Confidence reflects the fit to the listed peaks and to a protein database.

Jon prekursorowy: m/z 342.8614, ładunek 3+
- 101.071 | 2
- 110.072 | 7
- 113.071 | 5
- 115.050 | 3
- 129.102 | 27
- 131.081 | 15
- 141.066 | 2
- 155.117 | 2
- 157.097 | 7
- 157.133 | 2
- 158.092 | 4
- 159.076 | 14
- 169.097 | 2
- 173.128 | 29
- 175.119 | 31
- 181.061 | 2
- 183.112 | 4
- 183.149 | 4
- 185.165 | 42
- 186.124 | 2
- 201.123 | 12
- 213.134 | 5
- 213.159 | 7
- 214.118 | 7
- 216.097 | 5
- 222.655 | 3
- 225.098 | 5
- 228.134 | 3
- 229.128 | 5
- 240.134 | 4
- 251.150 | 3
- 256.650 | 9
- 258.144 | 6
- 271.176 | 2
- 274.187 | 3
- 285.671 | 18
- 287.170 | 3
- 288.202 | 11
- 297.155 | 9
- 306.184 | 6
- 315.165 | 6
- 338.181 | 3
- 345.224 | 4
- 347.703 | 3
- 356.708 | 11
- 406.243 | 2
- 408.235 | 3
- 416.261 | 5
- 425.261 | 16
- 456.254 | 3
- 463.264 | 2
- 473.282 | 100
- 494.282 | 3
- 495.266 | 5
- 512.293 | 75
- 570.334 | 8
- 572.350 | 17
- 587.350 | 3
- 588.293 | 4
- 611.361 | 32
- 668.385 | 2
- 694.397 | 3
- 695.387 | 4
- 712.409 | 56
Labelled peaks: y4 at 512.293; y6 at 712.409; y5 at 611.361; y1 at 175.119; int TV-CO at 173.128; y3 at 425.261; int TV at 201.123; y6 2+ at 356.708; y2 at 288.202; y4 2+ at 256.650; b4-H2O at 297.155; H immonium at 110.072; b4 at 315.165; y5 2+ at 306.184; int SH at 225.098; y4-NH3 at 495.266; y3 2+ at 213.134; int TV-H2O at 183.112; y6-NH3 at 695.387; y1-NH3 at 158.092; int GGI at 228.134; y4-H2O at 494.282; y6-H2O 2+ at 347.703; int GG at 115.050; y6-H2O at 694.397; int SHL at 338.181; a4 at 287.170; y3-NH3 at 408.235; int HL at 251.150; y2-NH3 at 271.176
Suggested sequence: SGGITVSHLR
Probability: 99%
Modifications: none; Chemical formula: C43H75N15O14; Monoisotopic mass: 1025.5618 Da; Mass error: +0.6 ppm; Explained intensity: 52%; Bond coverage: 6 of 9; Residues whose order the peaks leave open: S1-I4

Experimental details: Recorded for this sample: organism: Homo sapiens; material: ancient dental calculus; protein fraction: insoluble (GuHCl). Protein cleavage by trypsin.